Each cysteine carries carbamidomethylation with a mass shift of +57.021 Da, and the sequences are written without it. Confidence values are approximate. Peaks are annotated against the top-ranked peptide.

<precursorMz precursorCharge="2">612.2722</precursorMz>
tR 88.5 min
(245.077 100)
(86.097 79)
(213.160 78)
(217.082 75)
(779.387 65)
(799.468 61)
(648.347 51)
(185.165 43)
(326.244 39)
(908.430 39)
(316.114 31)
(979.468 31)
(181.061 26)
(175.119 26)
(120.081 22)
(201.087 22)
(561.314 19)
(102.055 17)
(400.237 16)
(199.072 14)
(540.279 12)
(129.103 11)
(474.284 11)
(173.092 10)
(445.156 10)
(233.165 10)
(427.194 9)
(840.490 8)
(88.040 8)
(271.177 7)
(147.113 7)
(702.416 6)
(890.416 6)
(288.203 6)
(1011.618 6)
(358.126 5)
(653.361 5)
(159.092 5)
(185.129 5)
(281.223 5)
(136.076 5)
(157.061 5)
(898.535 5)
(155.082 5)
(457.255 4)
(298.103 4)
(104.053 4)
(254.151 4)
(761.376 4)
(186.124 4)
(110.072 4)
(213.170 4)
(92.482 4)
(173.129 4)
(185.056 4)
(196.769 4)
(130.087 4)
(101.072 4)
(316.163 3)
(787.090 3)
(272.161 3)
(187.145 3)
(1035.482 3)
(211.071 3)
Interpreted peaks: 175.119 = y1+ +R | 288.203 = y2+ +I | 474.284 = y3+ +W | 561.314 = y4+ +S | 648.347 = y5+ +S | 779.387 = y6+ +M | 908.430 = y7+ +E | 979.468 = y8+ +A | 245.077 = b2+ +DE | 316.114 = b3+ +A | 445.156 = b4+ +E | 271.177 = y2-NH3+ | 457.255 = y3-NH3+ | 316.163 = y5-NH3++ | 761.376 = y6-H2O+ | 890.416 = y7-H2O+ | 298.103 = b3-H2O+ | 88.040 = a1+ | 217.082 = a2+ | 173.092 = internal EA-CO | 201.087 = internal EA | 86.097 = immonium L/I | 102.055 = immonium E | 104.053 = immonium M | 159.092 = immonium W
Top hit: DEAEMSSWIR, 99%
Chemical formula: C51H78N14O19S; Calculated mass: 1222.5288 Da; Cleavages seen: 8 of 9; Species: Dicentrarchus labrax

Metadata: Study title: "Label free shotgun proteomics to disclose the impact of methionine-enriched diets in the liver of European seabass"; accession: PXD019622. The sample was prepared from Dicentrarchus labrax. Sample conditions: material: liver; time: 85 days of feeding. The peptides come from proteins digested with trypsin. Measurements were performed with Q Exactive as the instrument.